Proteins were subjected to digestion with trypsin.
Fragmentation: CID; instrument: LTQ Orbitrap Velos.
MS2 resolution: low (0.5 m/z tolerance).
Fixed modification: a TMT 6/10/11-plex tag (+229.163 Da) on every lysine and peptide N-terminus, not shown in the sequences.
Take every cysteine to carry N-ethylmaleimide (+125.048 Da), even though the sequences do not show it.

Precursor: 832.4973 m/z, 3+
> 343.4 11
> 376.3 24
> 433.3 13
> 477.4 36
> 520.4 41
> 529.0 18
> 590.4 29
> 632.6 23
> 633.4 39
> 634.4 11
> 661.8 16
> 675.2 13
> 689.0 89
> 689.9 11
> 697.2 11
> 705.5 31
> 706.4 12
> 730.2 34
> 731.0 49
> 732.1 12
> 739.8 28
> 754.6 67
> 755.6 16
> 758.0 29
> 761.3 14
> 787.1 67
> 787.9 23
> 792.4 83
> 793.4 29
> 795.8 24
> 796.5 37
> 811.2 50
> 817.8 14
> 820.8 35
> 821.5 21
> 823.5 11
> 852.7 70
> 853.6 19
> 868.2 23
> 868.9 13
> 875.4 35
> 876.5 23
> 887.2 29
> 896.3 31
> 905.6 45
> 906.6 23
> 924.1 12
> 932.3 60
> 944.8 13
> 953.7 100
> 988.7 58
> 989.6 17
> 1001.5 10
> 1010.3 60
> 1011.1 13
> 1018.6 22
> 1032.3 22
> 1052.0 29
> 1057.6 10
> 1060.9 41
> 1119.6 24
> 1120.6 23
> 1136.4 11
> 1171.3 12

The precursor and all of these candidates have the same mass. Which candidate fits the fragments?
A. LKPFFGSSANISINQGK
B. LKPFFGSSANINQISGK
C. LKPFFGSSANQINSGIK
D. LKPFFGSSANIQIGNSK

Result: B, LKPFFGSSANINQISGK. Count the b and y ions that match: 13 for A, 17 for B, 11 for C and 11 for D.

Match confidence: 99%
What each peak is: 343.4: b1 | 376.3: y1 | 433.3: y2 | 520.4: y3 | 633.4: y4 | 634.4: y4 iso1 | 661.8: b8 2+ | 754.6: b10 2+ | 761.3: y5 | 811.2: b11 2+ | 868.2: b12 2+ | 875.4: y6 | 876.5: y6 iso1 | 932.3: b13 2+ | 944.8: b4 | 988.7: y7 or b14 2+ | 1032.3: b15 2+ | 1060.9: b16 2+